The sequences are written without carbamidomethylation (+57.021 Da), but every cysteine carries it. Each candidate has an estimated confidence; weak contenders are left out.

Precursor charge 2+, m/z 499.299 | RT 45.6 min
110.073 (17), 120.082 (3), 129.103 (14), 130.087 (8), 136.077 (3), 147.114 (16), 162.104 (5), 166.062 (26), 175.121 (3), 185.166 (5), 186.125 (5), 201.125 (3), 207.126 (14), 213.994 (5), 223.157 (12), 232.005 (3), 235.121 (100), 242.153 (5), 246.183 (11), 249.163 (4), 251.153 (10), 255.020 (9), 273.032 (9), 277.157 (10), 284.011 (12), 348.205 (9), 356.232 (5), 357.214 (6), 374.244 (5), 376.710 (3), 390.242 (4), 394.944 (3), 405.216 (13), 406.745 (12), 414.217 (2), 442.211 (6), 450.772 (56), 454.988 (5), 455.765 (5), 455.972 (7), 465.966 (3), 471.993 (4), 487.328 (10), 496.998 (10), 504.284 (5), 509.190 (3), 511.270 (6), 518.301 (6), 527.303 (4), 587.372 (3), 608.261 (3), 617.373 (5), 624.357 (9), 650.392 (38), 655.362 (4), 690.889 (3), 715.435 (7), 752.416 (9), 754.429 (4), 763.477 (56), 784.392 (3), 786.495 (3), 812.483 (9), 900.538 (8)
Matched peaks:
y1 +K	147.114
y2 +V	246.183
y3 +Q	374.244
y4 +I	487.328
y5 +Y	650.392
y6 +I	763.477
y7 +H	900.538
y7^2+	450.772
b2 +PH	235.121
b3 +I	348.205
b4 +Y	511.270
b5 +I	624.357
b6 +Q	752.416
b6^2+	376.710
y1-H2O	129.103
y1-NH3	130.087
y3-H2O	356.232
y3-NH3	357.214
a2	207.126
int(HI-CO)	223.157
int(IQ)	242.153
int(IY-CO)	249.163
int(HI)	251.153
int(IY)	277.157
int(IYI)	390.242
int(YIQ)	405.216
int(HIY)	414.217
int(YIQV)	504.284
int(IYIQ)	518.301
int(HIYI)	527.303
imm. H	110.073
imm. Y	136.077
Putative peptide: PHIYIQVK, 99%
PTMs: none | Elemental formula: C48H76N12O11 | Calculated mass: 996.5757 Da | Bonds covered: 7 of 7 | From protein: Exocyst complex component 6 (EXOC6, Q8TAG9) | Taxon: Homo sapiens | Neutral mass: 996.583 Da | Order not fixed by the main ion series: none

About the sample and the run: The sample comes from Homo sapiens. Fragmentation used: HCD.